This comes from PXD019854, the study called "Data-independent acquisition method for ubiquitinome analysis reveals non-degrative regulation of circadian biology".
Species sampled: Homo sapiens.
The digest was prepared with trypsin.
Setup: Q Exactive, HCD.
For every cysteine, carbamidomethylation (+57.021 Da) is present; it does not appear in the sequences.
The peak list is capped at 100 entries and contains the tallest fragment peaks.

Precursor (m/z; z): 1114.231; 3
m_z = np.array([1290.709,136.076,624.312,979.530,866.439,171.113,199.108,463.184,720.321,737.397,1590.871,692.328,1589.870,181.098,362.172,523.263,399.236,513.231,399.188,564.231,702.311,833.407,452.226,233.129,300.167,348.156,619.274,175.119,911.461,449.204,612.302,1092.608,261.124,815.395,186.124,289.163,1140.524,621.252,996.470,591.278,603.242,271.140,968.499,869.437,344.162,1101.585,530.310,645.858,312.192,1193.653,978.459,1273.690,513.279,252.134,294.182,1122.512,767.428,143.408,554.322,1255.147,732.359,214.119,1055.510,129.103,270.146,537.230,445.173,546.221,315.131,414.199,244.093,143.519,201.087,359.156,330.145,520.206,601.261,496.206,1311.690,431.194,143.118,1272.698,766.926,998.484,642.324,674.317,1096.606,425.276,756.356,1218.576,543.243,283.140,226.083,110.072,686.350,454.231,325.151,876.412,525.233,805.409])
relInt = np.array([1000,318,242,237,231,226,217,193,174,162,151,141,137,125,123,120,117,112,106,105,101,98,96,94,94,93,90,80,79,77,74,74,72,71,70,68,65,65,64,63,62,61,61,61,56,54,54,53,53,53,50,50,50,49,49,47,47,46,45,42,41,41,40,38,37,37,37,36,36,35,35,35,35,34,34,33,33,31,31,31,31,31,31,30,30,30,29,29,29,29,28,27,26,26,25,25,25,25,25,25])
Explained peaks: 136.076 is imm. Y, 171.113 is a2, 175.119 is y1, 181.098 is b2-H2O, 186.124 is int(NV-CO), 199.108 is b2, 201.087 is int(AE), 214.119 is int(NV), 226.083 is int(EN-H2O), 233.129 is int(PY-CO), 244.093 is int(EN), 252.134 is int(PTA-H2O), 261.124 is int(PY), 270.146 is int(PTA), 271.140 is int(NVG), 289.163 is y2, 294.182 is int(PTI-H2O), 300.167 is int(GK(gg)), 312.192 is int(PTI), 315.131 is int(AEN), 330.145 is int(PYS-H2O), 344.162 is b3-H2O, 348.156 is int(PYS), 359.156 is int(SDGV), 362.172 is b3, 399.188 is int(PTAE), 399.236 is int(VGK(gg)), 414.199 is int(AENV), 425.276 is int(PTII), 431.194 is b4-H2O, 449.204 is b4, 452.226 is y3, 463.184 is int(PYSD), 513.231 is int(PTAEN), 513.279 is int(NVGK(gg)), 520.206 is int(PYSDG), 523.263 is y4, 546.221 is b5-H2O, 554.322 is int(PTIIE), 564.231 is b5, 603.242 is b6-H2O, 612.302 is int(PTAENV), 619.274 is int(PYSDGV), 621.252 is b6, 624.312 is y5, 645.858 is y11++, 692.328 is a7, 702.311 is b7-H2O, 720.321 is b7, 737.397 is y6, 766.926 is y12++, 767.428 is y12++ iso1, 805.409 is a8, 815.395 is b8-H2O, 833.407 is b8, 866.439 is y7, 978.459 is b9-H2O, 979.530 is y8, 996.470 is b9, 1092.608 is y9, 1122.512 is b11-H2O, 1140.524 is b11, 1193.653 is y10, 1272.698 is y11-H2O, 1273.690 is y11-NH3, 1290.709 is y11, 1589.870 is y13, 1590.871 is y13 iso1
Shortlist:
1. TPYSDGVLYGSPTAENVGK(gg)PTIIEITAYNR, firm
Theoretical neutral mass: 3339.6623 Da | Intensity explained: 85% | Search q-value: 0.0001 | Protein match: Epsilon-sarcoglycan (SGCE, O43556) | Position in protein: 107-136 | Taxon: Homo sapiens | Measured neutral mass: 3339.671 Da | Residues whose order the peaks leave open: T1-P2, G10-S11, P12-V17